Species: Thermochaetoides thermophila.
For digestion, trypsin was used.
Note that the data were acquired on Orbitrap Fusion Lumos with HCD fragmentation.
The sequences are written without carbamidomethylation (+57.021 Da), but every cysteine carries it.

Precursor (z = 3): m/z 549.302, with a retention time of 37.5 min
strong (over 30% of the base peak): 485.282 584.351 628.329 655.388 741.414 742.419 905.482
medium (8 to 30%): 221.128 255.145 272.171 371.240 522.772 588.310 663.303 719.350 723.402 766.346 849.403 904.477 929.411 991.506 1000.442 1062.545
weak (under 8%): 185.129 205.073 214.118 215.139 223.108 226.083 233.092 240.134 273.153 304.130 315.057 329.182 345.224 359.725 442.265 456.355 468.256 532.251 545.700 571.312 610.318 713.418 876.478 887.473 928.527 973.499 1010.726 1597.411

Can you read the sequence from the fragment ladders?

Precursor m/z = 549.302, charge = 3+, neutral mass = 1644.884 Da.

y ions read from the C-terminal end; the starting point is water plus a proton (19.018):
y2 272.171: +253.153 = a gap that fits P + R (order open)
y3 371.240: +99.069 = V
y4 485.282: +114.042 = N
y5 584.351: +99.069 = V
y6 655.388: +71.037 = A
y7 742.419: +87.031 = S
y8 905.482: +163.063 = Y
MH+ minus the last y ion: 740.41 = a gap, left open

b ladder from the N-terminus, baseline proton = 1.007:
b 329.182: +328.175 = a gap, left open
b 442.265: +113.083 = L/I
b 571.312: +129.047 = E
b 628.329: +57.017 = G
b 741.414: +113.085 = L/I
b 904.477: +163.063 = Y
b 991.506: +87.029 = S
b 1062.545: +71.039 = A

Combined: (328.175 Da)LEGLYSAVNV(253.153 Da). These steps give only the mass of each gap. Any L could be I.

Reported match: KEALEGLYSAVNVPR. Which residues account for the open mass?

Gap 328.175 -> KEA (328.175)
Gap 253.153 -> PR (253.154)
The whole peptide comes to 1644.884 Da, against 1644.884 measured.

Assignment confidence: 0.99
Interpreted peaks: {"272.171": "y2", "371.240": "y3", "485.282": "y4", "584.351": "y5", "655.388": "y6", "742.419": "y7", "905.482": "y8", "329.182": "b3", "442.265": "b4", "571.312": "b5", "628.329": "b6", "741.414": "b7", "904.477": "b8", "991.506": "b9", "1062.545": "b10", "255.145": "y2-NH3", "468.256": "y4-NH3", "887.473": "y8-H2O", "240.134": "b2-H2O", "610.318": "b6-H2O", "723.402": "b7-H2O", "973.499": "b9-H2O", "522.772": "b10-H2O++", "713.418": "a7", "876.478": "a8", "185.129": "int. AL", "214.118": "int. VN"}